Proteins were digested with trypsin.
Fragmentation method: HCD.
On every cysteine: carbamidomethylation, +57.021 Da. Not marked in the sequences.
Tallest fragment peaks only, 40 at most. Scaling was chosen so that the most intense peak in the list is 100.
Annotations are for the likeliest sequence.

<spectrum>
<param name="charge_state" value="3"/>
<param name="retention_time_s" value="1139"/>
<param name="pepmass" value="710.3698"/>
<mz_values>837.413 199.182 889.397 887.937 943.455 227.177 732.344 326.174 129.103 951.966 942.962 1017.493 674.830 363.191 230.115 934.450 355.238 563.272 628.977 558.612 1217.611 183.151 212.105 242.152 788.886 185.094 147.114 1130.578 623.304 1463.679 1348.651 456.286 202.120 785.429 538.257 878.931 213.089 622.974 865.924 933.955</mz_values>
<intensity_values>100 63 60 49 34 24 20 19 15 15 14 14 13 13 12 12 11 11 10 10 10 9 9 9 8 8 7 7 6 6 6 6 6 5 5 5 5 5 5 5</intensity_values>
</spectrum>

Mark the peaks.
147.114 (y1+ +K), 363.191 (y3+ +SE), 563.272 (y5+ +AE), 889.397 (y8+ +PND), 1017.493 (y9+ +K), 1130.578 (y10+ +L), 1217.611 (y11+ +S), 1348.651 (y12+ +M), 674.830 (y12++), 1463.679 (y13+ +D), 732.344 (y13++), 788.886 (y14++ +I), 837.413 (y15++ +P), 887.937 (y16++ +T), 951.966 (y17++ +Q), 227.177 (b2+ +LL), 355.238 (b3+ +Q), 456.286 (b4+ +T), 129.103 (y1-H2O+), 878.931 (y16-H2O++), 942.962 (y17-H2O++), 943.455 (y17-NH3++), 199.182 (a2+), 202.120 (internal QT-CO), 212.105 (internal PN), 230.115 (internal QT), 242.152 (internal LQ), 326.174 (internal PID)

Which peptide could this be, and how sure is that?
{"LLQTPIDMSLKPNDAESEK": 0.99}